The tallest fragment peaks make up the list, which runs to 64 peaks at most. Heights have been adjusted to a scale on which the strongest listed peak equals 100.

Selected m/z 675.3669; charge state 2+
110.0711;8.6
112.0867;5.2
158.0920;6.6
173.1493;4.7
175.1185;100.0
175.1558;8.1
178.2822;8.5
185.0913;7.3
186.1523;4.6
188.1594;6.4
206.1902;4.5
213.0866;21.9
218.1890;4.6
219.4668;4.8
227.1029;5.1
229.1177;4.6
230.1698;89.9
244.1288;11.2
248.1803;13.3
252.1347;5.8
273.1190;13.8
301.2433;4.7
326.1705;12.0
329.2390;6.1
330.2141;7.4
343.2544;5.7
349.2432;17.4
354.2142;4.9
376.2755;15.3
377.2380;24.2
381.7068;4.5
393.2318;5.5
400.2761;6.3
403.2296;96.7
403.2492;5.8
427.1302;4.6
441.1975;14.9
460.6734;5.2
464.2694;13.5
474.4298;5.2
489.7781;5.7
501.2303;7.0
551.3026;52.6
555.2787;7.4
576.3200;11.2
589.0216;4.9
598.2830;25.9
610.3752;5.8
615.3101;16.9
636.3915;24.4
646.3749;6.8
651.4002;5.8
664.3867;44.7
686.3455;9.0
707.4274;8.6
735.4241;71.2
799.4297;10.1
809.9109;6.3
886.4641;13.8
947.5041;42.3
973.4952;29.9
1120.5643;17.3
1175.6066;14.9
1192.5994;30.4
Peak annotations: {"y1+ +R": 175.12, "y3+ +LD": 403.23, "y5+ +PD": 615.31, "y6+ +A": 686.35, "y7+ +L": 799.43, "y8+ +S": 886.46, "y9+ +S": 973.50, "b1+ +[TMT6plex]-F": 377.24, "b2+ +S": 464.27, "b3+ +S": 551.30, "b4+ +L": 664.39, "b5+ +A": 735.42, "b7+ +PD": 947.50, "b9+ +LD": 1175.61, "y1-NH3+": 158.09, "y2-NH3+": 273.12, "y4-NH3+": 501.23, "y5-NH3+": 598.28, "b4-H2O+": 646.37, "a1+": 349.24, "a4+": 636.39, "a5+": 707.43, "internal PD-CO": 185.09, "internal PD": 213.09, "internal DL": 229.12, "internal PDL": 326.17, "internal PDLD": 441.20, "immonium R-NH3": 112.09, "tag ion": 230.17}
Assignment: [TMT6plex]-FSSLAPDLDR
ID confidence: secure, 99%
Molecular formula: C57[13C]4H97N14[15N]O19
Monoisotopic mass: 1348.7190 Da
Error: +0.2 ppm
Intensity explained: 75%
Bonds covered: 7 of 9
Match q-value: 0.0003
Protein match: Nesprin-1 (Syne1, Q6ZWR6)
Protein positions: 7406-7415
Measured neutral mass: 1348.719 Da

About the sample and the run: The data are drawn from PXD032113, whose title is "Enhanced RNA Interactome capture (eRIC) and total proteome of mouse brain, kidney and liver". The sample was taken from Mus musculus. The sample: strain: C57BL/6J; genotype: wild type. Digest: trypsin. Measured on Orbitrap Fusion Lumos.